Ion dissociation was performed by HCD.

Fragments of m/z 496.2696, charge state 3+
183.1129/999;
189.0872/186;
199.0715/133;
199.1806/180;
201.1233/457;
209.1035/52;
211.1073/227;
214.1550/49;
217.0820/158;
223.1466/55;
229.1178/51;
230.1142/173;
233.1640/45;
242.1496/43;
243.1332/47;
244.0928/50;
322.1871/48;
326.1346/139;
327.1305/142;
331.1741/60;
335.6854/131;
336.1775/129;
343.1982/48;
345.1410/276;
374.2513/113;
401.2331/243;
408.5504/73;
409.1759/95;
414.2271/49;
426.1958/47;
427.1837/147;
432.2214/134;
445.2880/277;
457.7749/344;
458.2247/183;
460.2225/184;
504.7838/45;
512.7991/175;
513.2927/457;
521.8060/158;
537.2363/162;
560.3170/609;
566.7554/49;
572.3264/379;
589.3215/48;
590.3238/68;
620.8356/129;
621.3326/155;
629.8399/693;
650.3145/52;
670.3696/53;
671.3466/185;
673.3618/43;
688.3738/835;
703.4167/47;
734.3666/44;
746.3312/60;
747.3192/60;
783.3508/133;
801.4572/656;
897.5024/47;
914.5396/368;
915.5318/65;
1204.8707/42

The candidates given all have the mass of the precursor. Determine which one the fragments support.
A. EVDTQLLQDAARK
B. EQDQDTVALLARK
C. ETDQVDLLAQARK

EVDTQLLQDAARK, candidate A.

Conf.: near certain, 99%
Peaks accounted for: {"374.2513": "y3", "445.2880": "y4", "223.1466": "y4++", "560.3170": "y5", "688.3738": "y6", "801.4572": "y7", "401.2331": "y7++", "914.5396": "y8", "457.7749": "y8++", "521.8060": "y9++", "572.3264": "y10++", "629.8399": "y11++", "229.1178": "b2", "670.3696": "y6-H2O", "671.3466": "y6-NH3", "335.6854": "y6-H2O++", "336.1775": "y6-NH3++", "512.7991": "y9-H2O++", "513.2927": "y9-NH3++", "620.8356": "y11-H2O++", "621.3326": "y11-NH3++", "211.1073": "b2-H2O", "326.1346": "b3-H2O", "427.1837": "b4-H2O", "201.1233": "a2", "189.0872": "internal DT-CO", "199.0715": "internal DT-H2O", "214.1550": "internal QL-CO", "217.0820": "internal DT", "230.1142": "internal TQ", "242.1496": "internal QL", "244.0928": "internal QD", "327.1305": "internal DTQ-H2O", "343.1982": "internal TQL", "345.1410": "internal DTQ", "458.2247": "internal DTQL"}